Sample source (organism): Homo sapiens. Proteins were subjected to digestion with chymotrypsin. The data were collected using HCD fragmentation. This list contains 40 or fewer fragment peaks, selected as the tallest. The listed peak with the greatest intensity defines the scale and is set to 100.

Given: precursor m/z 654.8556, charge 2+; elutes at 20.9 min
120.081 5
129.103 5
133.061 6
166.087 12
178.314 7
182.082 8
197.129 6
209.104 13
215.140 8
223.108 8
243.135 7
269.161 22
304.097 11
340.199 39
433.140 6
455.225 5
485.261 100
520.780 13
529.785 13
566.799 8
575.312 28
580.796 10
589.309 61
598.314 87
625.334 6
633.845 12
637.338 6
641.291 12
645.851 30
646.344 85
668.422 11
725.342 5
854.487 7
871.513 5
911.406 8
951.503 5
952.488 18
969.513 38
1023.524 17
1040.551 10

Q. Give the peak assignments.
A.
209.104 int. AH
215.140 int. LE-CO
243.135 int. LE
269.161 y(2)
340.199 y(3)
455.225 y(4)
485.261 b(8) 2+
520.780 b(9) 2+
580.796 b(10)-NH3 2+
589.309 b(10) 2+
641.291 y(6)
645.851 prec-H2O 2+
646.344 prec-NH3 2+
668.422 b(5)
854.487 b(7)
951.503 b(8)-H2O
952.488 b(8)-NH3
969.513 b(8)
1023.524 b(9)-NH3
1040.551 b(9)

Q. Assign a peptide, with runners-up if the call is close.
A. {"RRLLEGEDAHL": "99%"}

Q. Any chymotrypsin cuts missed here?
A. missed=2; after L3 and L4.

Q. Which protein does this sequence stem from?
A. Keratin, type I cytoskeletal 14 (KRT14, P02533), residues 416 to 426; it is shared, with other genes numbering 2.

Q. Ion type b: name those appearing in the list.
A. b5, b7, b8, b9 and b10.

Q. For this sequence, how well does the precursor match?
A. The calculated m/z equals 654.8546; accordingly, the error equals +1.6 ppm.